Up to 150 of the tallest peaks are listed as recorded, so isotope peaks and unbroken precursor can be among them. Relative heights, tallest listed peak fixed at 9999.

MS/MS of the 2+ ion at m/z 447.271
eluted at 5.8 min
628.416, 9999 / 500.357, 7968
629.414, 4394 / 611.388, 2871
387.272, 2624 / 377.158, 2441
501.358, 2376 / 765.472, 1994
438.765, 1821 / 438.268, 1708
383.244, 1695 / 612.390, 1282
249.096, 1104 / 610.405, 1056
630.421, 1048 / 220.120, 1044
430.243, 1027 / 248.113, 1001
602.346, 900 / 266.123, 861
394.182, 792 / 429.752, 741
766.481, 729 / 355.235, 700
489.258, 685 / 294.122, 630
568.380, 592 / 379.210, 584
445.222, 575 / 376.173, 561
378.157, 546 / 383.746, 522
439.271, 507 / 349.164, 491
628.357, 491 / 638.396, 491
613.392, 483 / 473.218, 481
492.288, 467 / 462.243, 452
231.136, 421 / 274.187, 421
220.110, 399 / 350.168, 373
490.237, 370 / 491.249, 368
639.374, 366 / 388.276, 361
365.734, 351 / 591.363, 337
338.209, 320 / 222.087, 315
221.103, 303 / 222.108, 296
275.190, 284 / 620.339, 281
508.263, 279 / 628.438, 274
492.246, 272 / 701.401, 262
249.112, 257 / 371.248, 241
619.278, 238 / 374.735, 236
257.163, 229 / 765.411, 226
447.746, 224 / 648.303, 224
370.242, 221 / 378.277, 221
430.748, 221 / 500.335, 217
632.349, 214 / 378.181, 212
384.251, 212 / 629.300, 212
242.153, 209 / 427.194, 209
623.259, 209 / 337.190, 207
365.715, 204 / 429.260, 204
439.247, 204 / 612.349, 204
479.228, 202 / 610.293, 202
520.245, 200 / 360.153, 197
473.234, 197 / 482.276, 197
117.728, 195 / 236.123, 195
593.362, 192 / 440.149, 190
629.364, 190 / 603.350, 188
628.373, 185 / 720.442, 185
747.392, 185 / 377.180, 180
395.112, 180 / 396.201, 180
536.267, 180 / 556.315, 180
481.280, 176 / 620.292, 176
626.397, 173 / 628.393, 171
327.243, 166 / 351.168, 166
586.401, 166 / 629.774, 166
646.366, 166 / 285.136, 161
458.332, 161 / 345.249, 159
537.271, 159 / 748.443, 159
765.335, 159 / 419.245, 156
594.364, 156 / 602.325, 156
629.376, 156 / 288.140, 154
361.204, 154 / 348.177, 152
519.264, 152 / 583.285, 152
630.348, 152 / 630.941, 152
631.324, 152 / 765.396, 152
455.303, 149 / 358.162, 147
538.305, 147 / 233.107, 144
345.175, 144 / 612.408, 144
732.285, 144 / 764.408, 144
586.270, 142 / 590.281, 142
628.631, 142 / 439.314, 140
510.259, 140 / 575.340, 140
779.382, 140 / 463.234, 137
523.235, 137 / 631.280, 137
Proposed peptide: QHQIIVR, probability 50%; or QHQLIVR, probability 50%
These differ only by I and L, which have the same mass.
Precursor neutral mass: 892.527 Da
Annotation (first sequence):
| m/z | ion |
|---|---|
| 628.416 | y5 |
| 500.357 | y4 |
| 611.388 | y5-NH3 |
| 387.272 | y3 |
| 377.158 | b3-NH3 |
| 501.358 | y4 M+1 |
| 765.472 | y6 |
| 438.268 | prec-H2O++ |
| 383.244 | y6++ |
| 612.390 | y5-NH3 M+1 |
| 249.096 | b2-NH3 |
| 248.113 | b2-H2O |
| 602.346 | b5-H2O |
| 266.123 | b2 |
| 394.182 | b3 |
| 766.481 | y6 M+1 |
| 355.235 | int. QII |
| 489.258 | b4-H2O |
| 379.210 | int. HQI |
| 376.173 | b3-H2O |
| 383.746 | y6++ M+1 |
| 613.392 | y5-NH3 M+2 |
| 492.288 | int. HQII |
| 274.187 | y2 |
| 490.237 | b4-NH3 |
| 388.276 | y3 M+1 |
| 620.339 | b5 |
| 701.401 | b6-H2O |
| 257.163 | y2-NH3 |
| 370.242 | y3-NH3 |
| 384.251 | y6++ M+2 |
| 603.350 | b5-H2O M+1 |
| 377.180 | b3-H2O M+1 |
| 748.443 | y6-NH3 |

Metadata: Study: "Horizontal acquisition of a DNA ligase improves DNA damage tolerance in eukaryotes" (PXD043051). This one is from Adineta vaga. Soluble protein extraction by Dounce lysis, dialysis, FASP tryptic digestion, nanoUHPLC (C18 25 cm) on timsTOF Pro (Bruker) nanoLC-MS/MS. Conditions of this sample: material: whole animal soluble protein extract. For digestion, trypsin was used. Acquisition was done on timsTOF Pro.